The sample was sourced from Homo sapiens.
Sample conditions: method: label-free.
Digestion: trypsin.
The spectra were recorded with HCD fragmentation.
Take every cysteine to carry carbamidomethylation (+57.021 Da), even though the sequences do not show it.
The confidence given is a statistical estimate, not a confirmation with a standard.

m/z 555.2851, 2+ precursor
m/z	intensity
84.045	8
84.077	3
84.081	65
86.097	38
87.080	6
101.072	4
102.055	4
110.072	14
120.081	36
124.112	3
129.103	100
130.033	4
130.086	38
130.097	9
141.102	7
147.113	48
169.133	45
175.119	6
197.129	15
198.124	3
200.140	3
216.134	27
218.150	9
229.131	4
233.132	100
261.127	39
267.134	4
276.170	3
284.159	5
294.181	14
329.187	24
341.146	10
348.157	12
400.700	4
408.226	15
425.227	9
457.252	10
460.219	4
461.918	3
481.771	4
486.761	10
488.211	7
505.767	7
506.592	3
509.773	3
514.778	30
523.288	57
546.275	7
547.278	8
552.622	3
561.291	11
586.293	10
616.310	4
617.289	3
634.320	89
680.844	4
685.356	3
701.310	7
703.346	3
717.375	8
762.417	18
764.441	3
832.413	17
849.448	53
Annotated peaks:
ion	m/z
y1-H2O	129.10
a2	233.13
y5	634.32
imm(K-NH3)	84.08
p-CH4SO++	523.29
y7	849.45
y1	147.11
b2	261.13
y1-NH3	130.09
imm(L/I)	86.10
imm(F)	120.08
internal SK	216.13
y6	762.42
y7-NH3	832.41
y3	408.23
b2-CH4SO	197.13
y2	294.18
b3	348.16
internal PEN	341.15
y7++	425.23
imm(E-H2O)	84.05
internal PENF	488.21
b3-CH4SO	284.16
imm(E)	102.06
y8++	481.77
y5-H2O	616.31
y2-H2O	276.17
y5-NH3	617.29
internal SK-H2O	198.12
Best match: M[Oxidation]LSKPENFK, probability 99%
Modifications: oxidation on M1
Chemical formula: C49H80N12O15S
Theoretical neutral mass: 1108.5587 Da
Intensity explained: 75%
Protein: DNA mismatch repair protein Msh3 (MSH3, P20585)
Order not shown by the fragments: P5-E6